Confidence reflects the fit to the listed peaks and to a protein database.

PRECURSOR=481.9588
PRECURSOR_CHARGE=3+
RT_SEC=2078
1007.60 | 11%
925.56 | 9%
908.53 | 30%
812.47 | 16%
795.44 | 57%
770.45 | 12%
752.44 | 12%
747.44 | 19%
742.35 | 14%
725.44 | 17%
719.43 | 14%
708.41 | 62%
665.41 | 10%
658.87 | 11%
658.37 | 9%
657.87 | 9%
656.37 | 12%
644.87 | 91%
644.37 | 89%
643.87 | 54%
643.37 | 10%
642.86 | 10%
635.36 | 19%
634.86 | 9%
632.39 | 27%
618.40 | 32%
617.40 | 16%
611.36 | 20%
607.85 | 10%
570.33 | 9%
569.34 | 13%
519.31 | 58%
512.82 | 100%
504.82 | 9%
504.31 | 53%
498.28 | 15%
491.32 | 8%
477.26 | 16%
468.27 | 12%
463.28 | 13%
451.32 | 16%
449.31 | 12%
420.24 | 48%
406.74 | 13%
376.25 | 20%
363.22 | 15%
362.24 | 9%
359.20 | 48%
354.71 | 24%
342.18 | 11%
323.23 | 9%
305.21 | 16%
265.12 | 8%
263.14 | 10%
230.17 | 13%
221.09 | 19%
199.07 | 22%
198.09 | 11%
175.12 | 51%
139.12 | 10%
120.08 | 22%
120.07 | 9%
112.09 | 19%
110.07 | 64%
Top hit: [+304.2071]-DVLSPLRPSR
How sure: secure
Modifications: a TMTpro tag on the N-terminus
Formula: C57[13C]7H111N17[15N]2O18
Theoretical neutral mass: 1442.8530 Da
Error: +1.1 ppm
Intensity explained: 46%
Bonds covered: 6 of 9
From protein: Kinesin-like protein KIF1A (KIF1A, Q12756)
Location: 1091-1100
Protein's organism: Homo sapiens
Observed mass: 1442.855 Da
Fragment annotation: R-NH3 immonium (112.09), y1 (175.12), tag ion (305.21), y3-NH3 (342.18), y6-NH3++ (354.71), y3 (359.20), y6++ (363.22), y7++ (406.74), b1 (420.24), y8++ (463.28), a2 (491.32), y4-NH3 (498.28), y9++ (512.82), b2 (519.31), y5-NH3 (611.36), b3 (632.39), y6-NH3 (708.41), b4 (719.43), y6 (725.44), y7-NH3 (795.44), y7 (812.47), y8-NH3 (908.53), y8 (925.56), y9-NH3 (1007.60)

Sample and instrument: The biological material was derived from Homo sapiens. Conditions of this sample: material: cells. Enzymatic digestion was performed using trypsin. Fragmentation was done with HCD.